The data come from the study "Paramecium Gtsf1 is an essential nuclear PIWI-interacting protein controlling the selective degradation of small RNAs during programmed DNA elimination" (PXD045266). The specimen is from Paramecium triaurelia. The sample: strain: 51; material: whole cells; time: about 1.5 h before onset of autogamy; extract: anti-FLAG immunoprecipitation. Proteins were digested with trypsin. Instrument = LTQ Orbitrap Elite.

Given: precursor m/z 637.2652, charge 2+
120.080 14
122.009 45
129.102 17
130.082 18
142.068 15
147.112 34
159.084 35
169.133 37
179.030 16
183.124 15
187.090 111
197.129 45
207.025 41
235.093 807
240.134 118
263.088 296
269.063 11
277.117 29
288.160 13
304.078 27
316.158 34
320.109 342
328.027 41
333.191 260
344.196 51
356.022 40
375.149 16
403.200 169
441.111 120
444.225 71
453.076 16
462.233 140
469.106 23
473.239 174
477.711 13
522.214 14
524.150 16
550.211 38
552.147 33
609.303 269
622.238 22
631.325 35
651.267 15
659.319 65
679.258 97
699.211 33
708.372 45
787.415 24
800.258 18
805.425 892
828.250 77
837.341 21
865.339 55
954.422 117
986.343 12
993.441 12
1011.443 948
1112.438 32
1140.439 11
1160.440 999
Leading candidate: IC(mmts)GC(mmts)PVFEWK
ID confidence: high
Modified residues: methylthio (MMTS) blocking on C2 and methylthio (MMTS) blocking on C4
Chemical formula: C57H84N12O13S4
Calculated mass: 1272.5164 Da
Precursor error: -0.4 ppm
Cleavages seen: 9 of 9
Measured neutral mass: 1272.516 Da
Peak annotations: imm. F (120.08), y1-H2O+ (129.10), y1+ (147.11), int. PV-CO (169.13), int. C(mmts)G-CO (179.03), int. PV (197.13), int. C(mmts)G (207.03), a2+ (235.09), b2+ (263.09), int. FE (277.12), int. GC(mmts)P (304.08), b3+ (320.11), y2+ (333.19), int. PVF (344.20), int. C(mmts)GC(mmts) (356.02), a4+ (441.11), y3-H2O+ (444.23), int. C(mmts)GC(mmts)P (453.08), y3+ (462.23), b4+ (469.11), int. PVFE (473.24), y7++ (477.71), y4+ (609.30), int. PVFEW (659.32), y5+ (708.37), y6-H2O+ (787.42), y6+ (805.43), y7+ (954.42), y8-H2O+ (993.44), y8+ (1011.44), y9+ (1160.44)